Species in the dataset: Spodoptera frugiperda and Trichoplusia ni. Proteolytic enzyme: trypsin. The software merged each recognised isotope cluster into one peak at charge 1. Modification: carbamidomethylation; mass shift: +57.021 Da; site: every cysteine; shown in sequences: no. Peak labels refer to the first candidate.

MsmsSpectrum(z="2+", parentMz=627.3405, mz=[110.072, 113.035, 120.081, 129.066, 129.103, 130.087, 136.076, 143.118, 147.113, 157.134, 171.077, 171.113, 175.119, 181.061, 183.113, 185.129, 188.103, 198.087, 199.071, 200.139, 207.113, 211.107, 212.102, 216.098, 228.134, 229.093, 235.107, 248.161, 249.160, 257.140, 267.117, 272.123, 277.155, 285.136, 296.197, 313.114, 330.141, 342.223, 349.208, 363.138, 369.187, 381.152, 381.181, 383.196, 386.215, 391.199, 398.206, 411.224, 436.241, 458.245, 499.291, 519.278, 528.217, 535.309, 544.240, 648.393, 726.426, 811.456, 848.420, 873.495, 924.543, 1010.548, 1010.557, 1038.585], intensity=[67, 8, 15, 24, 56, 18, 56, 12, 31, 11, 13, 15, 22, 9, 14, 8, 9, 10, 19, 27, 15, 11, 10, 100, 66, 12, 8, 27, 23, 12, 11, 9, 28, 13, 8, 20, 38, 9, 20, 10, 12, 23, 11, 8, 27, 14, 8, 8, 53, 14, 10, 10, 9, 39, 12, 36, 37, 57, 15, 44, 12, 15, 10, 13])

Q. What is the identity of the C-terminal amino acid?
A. Lysine [K].

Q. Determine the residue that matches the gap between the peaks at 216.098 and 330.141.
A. A gap of 114.043 fits asparagine (N), residue mass 114.043.

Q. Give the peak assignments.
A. 216.10 -> b2; 228.13 -> internal NL; 811.46 -> y7; 129.10 -> y1-H2O; 136.08 -> Imm-Y; 436.24 -> y4; 535.31 -> y5; 330.14 -> b3; 648.39 -> y6; 147.11 -> y1; 277.16 -> internal LY; 248.16 -> y2; 200.14 -> internal NL-CO; 249.16 -> internal LY-CO; 349.21 -> y3; 313.11 -> b3-NH3; 199.07 -> b2-NH3; 130.09 -> y1-NH3; 391.20 -> internal NLY; 1038.59 -> y9; 924.54 -> y8; 229.09 -> internal NN; 198.09 -> b2-H2O; 188.10 -> a2

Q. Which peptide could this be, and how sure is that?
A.
1) TNNLYIVSTTK: very high, 99%

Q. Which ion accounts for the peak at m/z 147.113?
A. Identity of m/z 147.113: y1 - the last residue (K), charge 1+.